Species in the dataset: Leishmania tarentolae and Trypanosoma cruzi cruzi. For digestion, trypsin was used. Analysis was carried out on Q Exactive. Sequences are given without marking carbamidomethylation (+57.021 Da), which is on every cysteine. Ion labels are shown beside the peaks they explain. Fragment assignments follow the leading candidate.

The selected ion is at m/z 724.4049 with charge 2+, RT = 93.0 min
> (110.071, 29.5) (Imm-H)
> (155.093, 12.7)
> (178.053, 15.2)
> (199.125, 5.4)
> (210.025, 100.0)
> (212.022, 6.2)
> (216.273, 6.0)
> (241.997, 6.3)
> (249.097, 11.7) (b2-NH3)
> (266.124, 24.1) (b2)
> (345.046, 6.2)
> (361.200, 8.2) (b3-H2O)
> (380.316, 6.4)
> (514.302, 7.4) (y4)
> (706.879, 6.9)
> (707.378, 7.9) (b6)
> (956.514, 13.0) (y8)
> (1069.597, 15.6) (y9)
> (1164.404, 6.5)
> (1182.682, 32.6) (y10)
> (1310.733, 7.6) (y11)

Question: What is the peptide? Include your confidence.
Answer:
1) HQILNTLNPLER 99%

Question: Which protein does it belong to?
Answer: Putative 2-oxoglutarate dehydrogenase subunit (C3747_9g293, A0A2V2XGN7, Trypanosoma cruzi), residues 210 to 221; it is shared, with other genes numbering 2.

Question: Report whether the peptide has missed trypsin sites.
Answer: Zero missed sites.

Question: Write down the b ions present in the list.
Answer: b2 and b6.

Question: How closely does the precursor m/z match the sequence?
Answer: With a calculated m/z of 724.4044, the error comes to +0.6 ppm.